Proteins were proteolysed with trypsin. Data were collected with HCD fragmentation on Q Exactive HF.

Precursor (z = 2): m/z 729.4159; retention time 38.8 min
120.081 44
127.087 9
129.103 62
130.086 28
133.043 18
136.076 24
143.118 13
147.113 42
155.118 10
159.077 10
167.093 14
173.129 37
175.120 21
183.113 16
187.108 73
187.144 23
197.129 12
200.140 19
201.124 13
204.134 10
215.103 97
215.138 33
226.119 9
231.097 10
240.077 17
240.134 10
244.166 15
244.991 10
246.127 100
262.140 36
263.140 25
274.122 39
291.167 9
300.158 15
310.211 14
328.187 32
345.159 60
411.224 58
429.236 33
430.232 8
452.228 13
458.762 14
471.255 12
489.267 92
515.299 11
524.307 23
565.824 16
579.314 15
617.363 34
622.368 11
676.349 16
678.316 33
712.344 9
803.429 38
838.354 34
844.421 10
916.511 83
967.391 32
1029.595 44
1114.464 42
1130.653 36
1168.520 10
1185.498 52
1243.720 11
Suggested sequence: DVLTIIE(+57.02)KPTGSK - 75%
Precursor neutral mass: 1456.817 Da
Explained peaks:
  129.103 y1-H2O
  130.086 y1-NH3
  147.113 y1
  159.077 internal TG
  187.108 a2
  187.144 internal LT-CO
  197.129 internal LT-H2O
  215.103 b2
  215.138 internal LT
  291.167 y3
  300.158 internal IE(+57.02)
  328.187 b3
  411.224 b4-H2O
  429.236 b4
  458.762 y8(2+)
  471.255 y5-H2O
  489.267 y5
  515.299 y9(2+)
  524.307 b5-H2O
  565.824 y10(2+)
  617.363 y6
  622.368 y11(2+)
  803.429 y7
  916.511 y8
  1029.595 y9
  1130.653 y10
  1243.720 y11